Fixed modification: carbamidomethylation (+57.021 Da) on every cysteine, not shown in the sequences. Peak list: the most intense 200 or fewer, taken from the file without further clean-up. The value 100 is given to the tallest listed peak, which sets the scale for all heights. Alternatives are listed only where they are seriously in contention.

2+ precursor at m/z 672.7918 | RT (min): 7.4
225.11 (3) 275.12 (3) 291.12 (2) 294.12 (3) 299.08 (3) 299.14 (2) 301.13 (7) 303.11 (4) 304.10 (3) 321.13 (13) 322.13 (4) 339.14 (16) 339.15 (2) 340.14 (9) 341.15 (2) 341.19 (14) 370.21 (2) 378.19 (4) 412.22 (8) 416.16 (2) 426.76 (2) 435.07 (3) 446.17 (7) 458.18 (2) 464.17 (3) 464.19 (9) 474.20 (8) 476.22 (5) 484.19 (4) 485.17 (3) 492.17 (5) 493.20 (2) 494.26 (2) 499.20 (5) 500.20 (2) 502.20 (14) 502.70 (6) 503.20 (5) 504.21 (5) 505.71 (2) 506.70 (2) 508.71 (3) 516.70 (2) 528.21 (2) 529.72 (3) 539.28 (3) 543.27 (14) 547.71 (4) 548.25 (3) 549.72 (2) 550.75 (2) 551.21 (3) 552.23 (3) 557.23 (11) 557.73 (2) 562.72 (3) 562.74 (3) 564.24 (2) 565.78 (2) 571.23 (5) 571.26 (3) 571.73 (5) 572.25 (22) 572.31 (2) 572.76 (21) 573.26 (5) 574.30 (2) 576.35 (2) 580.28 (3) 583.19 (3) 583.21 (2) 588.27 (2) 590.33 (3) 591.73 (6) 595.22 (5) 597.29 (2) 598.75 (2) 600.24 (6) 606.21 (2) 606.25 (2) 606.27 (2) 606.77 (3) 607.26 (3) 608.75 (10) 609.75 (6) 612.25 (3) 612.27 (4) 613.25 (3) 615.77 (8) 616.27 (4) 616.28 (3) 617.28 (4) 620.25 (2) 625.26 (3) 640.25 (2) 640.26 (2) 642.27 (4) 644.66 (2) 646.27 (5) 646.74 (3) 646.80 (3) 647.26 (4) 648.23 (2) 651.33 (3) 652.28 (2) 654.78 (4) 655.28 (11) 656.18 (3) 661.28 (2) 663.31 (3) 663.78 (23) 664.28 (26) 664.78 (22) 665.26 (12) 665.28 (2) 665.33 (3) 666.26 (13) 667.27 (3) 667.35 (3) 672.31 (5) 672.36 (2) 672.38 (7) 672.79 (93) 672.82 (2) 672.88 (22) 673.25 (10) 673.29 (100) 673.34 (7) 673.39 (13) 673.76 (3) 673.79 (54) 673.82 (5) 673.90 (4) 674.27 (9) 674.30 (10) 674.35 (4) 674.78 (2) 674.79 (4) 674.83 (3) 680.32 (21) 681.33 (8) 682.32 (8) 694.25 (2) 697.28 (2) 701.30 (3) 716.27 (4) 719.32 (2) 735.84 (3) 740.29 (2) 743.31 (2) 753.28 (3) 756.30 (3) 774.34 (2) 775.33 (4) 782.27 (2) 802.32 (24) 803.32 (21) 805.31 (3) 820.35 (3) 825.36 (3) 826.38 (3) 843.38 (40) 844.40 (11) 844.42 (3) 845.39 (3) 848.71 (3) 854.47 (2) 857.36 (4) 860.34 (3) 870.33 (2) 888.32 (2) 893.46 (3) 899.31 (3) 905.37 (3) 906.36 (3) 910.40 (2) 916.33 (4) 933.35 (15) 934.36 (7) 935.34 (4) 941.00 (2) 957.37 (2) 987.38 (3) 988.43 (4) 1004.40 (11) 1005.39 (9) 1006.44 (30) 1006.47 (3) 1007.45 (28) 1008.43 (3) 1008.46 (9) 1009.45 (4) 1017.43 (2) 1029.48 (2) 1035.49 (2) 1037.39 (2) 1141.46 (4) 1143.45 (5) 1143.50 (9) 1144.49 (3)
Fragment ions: 301.13 HY internal; 321.13 b3-H2O+; 322.13 b3-H2O+ 13C; 339.14 b3+; 340.14 HMA internal; 341.19 y3+; 412.22 y4+; 458.18 b7-H2O++; 464.19 HYY internal; 474.20 a4+; 484.19 b4-H2O+; 485.17 b4-NH3+; 502.20 b4+; 503.20 b4+ 13C; 543.27 y5+; 562.72 b9-NH3++; 571.23 b9++; 571.73 b9++ 13C; 572.25 y9++; 572.76 y9++ 13C; 573.26 y9++ 13C2; 607.26 y10-NH3++; 615.77 y10++; 616.27 y10++ 13C; 648.23 b5-NH3+; 663.78 precursor-H2O++; 664.28 precursor-NH3++; 664.78 precursor-NH3++ 13C; 665.26 b5+; 665.28 precursor-NH3++ 13C2; 672.79 precursor++; 680.32 y6+; 681.33 y6+ 13C; 802.32 b6+; 803.32 b6+ 13C; 843.38 y7+; 916.33 b7-NH3+; 933.35 b7+; 934.36 b7+ 13C; 1004.40 b8+; 1005.39 b8+ 13C; 1006.44 y8+; 1007.45 y8+ 13C; 1008.46 y8+ 13C2; 1141.46 b9+; 1143.50 y9+
Candidates:
1) NSHYYHMAHGK, probability 0.99
Modified residues: none
Chemical formula: C59H81N19O16S
Matched intensity: 47%
Bonds covered: 9 of 10
Precursor neutral mass: 1343.569 Da
Specificity: one end was not made by the enzyme

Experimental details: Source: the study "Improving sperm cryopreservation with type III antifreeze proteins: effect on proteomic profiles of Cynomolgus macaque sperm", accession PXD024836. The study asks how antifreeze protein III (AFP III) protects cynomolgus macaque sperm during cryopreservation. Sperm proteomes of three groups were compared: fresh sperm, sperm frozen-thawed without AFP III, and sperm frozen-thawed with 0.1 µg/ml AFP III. Experimental condition: organism: Macaca fascicularis; material: sperm. The sample was digested using trypsin. Measurements were performed with timsTOF Pro as the instrument.